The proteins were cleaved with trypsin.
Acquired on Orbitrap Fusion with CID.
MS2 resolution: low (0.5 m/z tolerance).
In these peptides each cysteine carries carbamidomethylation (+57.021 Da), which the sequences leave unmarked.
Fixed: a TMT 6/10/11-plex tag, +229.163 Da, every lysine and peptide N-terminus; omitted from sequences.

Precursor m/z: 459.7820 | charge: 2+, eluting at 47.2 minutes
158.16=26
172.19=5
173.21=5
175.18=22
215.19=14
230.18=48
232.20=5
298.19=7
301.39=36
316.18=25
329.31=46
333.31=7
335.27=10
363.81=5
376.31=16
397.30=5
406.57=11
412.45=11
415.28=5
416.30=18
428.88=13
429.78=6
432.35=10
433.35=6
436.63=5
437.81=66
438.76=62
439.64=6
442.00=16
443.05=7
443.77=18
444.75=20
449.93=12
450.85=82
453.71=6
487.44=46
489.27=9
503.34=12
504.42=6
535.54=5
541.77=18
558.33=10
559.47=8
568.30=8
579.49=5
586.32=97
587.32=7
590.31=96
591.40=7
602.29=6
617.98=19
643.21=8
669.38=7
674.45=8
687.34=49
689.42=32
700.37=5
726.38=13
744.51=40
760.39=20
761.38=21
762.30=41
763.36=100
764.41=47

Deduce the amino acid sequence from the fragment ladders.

Precursor m/z 459.7820 at 2+ works out to 917.549 Da neutral mass.

y-ion series, C-terminus onward, starting at 19.018 (water plus a proton):
y1 175.18: +156.16 = R
y2 232.20: +57.02 = G
y3 333.31: +101.11 = T
y4 432.35: +99.04 = V
y5 503.34: +70.99 = A
y6 590.31: +86.97 = S
From the last y ion to the intact peptide (MH+): 328.25 = V with the terminal +229.16

b ions in order from the N-terminus, measured from a proton (1.007):
b1 329.31: +328.30 = V with the terminal +229.16
b2 416.30: +86.99 = S
b3 487.44: +71.14 = A
b4 586.32: +98.88 = V
b5 687.34: +101.02 = T
b6 744.51: +57.17 = G
Gap between the last b ion and the whole peptide (MH+, less water): 156.04 = R

The assignment is VSAVTGR, and calculation gives its mass as 917.550 Da.

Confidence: 99%
Interpreted peaks: 175.18 [y1], 232.20 [y2], 333.31 [y3], 432.35 [y4], 503.34 [y5], 590.31 [y6], 329.31 [b1], 416.30 [b2], 487.44 [b3], 586.32 [b4], 687.34 [b5], 744.51 [b6], 158.16 [y1-NH3], 215.19 [y2-NH3], 316.18 [y3-NH3], 415.28 [y4-NH3], 669.38 [b5-H2O], 726.38 [b6-H2O], 301.39 [a1], 450.85 [precursor-H2O²⁺], 587.32 [b4 13C], 591.40 [y6 13C]